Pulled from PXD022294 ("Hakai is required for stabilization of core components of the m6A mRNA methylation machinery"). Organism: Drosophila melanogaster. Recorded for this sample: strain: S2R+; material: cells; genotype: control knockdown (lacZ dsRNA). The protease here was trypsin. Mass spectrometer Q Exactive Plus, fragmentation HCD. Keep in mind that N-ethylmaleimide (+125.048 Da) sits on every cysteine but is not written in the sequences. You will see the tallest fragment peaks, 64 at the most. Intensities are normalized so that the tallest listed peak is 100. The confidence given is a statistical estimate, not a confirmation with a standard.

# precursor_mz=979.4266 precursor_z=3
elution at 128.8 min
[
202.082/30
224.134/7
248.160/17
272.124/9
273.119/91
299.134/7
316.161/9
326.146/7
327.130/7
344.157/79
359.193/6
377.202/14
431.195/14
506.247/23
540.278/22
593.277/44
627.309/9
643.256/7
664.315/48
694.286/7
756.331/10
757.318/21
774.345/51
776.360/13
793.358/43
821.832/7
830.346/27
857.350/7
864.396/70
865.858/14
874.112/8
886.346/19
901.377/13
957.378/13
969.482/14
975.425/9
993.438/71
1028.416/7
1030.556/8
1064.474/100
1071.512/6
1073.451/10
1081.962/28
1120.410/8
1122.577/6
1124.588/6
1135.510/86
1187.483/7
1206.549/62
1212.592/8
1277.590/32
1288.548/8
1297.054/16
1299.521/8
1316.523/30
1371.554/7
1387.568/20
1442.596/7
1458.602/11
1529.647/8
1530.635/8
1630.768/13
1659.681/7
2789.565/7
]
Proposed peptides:
1) SNAAPVSM(ox)PSLDDDNEAAAAEAEASEETK (0.99)
Modified residues: oxidation on M8
Backbone bonds with an ion: 20 of 28
Protein: LD15904p (pzg, Q9VP57)
Residues: 662-690
Organism: Drosophila melanogaster
Neutral mass: 2935.258 Da
Peak labels: 1064.47: y10 | 273.12: b3 | 1135.51: y11 | 344.16: b4 | 993.44: y9 | 864.40: y8 | 1206.55: y12 | 774.35: b8 | 664.32: y6 | 593.28: y5 | 793.36: y7 | 1277.59: y13 | 202.08: b2 | 1081.96: y21^2 | 506.25: y4 | 540.28: b6 | 757.32: b8-17 | 248.16: y2 | 1297.05: y25^2 | 377.20: y3 | 431.20: PVSM(ox) internal | 756.33: b8-18 | 1073.45: y21-17^2 | 627.31: b7 | 975.43: y9-18 | 316.16: a4 | 272.12: EAA internal | 1530.64: b15 | 1288.55: y25-17^2 | 326.15: b4-18 | 643.26: PSLDDD internal | 327.13: b4-17 | 1659.68: b16 | 359.19: y3-18 | 1071.51: b11